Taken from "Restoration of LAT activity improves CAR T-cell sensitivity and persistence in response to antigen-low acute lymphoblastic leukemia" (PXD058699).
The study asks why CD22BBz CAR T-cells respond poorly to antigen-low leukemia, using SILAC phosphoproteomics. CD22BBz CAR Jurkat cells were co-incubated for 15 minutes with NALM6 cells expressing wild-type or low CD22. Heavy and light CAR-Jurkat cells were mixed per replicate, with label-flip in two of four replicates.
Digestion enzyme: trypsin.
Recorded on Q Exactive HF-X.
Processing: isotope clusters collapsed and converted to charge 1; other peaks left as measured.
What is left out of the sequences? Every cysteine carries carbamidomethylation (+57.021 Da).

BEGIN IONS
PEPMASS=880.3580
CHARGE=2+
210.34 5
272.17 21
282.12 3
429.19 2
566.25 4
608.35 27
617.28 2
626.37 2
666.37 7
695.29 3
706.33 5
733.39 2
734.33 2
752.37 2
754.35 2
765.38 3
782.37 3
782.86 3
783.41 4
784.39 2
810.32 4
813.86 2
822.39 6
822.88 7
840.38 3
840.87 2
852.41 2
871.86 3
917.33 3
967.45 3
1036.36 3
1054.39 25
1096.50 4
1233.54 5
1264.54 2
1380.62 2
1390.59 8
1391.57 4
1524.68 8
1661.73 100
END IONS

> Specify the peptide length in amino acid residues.
The peptide is 15 residues long.

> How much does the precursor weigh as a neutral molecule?
1758.701 Da, i.e. (m/z − 1.00728) × 2.

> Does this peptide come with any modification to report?
Yes, report phosphorylation on S13.

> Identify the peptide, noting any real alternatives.
HGSFHEDEDPIGS(ph)PR
Conf.: 0.99

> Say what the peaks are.
272.17: y2 +PR, 706.33: y6, 282.12: b3 +HGS, 429.19: b4 +F, 566.25: b5 +H, 695.29: b6 +E, 810.32: b7 +D, 1054.39: b9 +ED, 608.35: y6-H3PO4, 967.45: y9-H3PO4, 1096.50: y10-H3PO4, 617.28: y11-H3PO4++, 1380.62: y12-H3PO4, 734.33: y13-H3PO4++, 1524.68: y14-H3PO4

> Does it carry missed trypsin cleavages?
Missed sites: 0.

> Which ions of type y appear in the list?
y2 and y6.